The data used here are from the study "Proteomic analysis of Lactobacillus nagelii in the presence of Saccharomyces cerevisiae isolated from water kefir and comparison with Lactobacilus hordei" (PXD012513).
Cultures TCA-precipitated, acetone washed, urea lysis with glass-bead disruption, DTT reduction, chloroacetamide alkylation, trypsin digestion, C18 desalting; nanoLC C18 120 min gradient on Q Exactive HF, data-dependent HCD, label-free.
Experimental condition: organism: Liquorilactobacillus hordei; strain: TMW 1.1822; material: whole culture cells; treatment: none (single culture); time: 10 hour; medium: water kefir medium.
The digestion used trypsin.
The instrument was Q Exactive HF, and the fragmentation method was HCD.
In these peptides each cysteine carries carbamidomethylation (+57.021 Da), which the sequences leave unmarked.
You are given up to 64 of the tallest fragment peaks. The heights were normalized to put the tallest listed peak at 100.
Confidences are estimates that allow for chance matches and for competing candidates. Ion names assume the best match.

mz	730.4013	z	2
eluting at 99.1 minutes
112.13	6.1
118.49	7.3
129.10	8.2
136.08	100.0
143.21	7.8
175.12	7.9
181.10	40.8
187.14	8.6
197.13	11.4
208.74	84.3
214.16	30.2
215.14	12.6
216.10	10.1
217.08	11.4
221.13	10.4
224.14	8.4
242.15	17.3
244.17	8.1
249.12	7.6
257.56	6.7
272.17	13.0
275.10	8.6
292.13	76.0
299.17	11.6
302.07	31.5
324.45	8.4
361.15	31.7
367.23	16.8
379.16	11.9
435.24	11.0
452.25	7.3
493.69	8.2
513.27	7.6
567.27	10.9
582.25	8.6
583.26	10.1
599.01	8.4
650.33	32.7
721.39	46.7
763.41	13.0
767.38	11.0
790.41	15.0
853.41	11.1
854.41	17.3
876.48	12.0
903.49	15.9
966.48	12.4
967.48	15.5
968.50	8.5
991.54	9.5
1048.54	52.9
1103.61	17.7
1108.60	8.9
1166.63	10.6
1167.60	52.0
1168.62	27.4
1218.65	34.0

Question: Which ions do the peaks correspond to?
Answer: 175.12 y1 +R, 272.17 y2 +P, 435.24 y3 +Y, 650.33 y5 +SQ, 763.41 y6 +L, 1048.54 y9 +GDL, 1218.65 y11 +GI, 242.15 b2 +QL, 299.17 b3 +G, 224.14 b2-18, 452.25 b5-17, 567.27 b6-17, 214.16 a2, 721.39 p-18^2, 136.08 imm. Y

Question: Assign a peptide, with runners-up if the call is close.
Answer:
- QLGIGDLLSQYPR: 99%

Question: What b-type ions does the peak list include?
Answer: b2 and b3.

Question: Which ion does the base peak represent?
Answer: m/z 136.08 represents imm. Y, namely the immonium ion of tyrosine.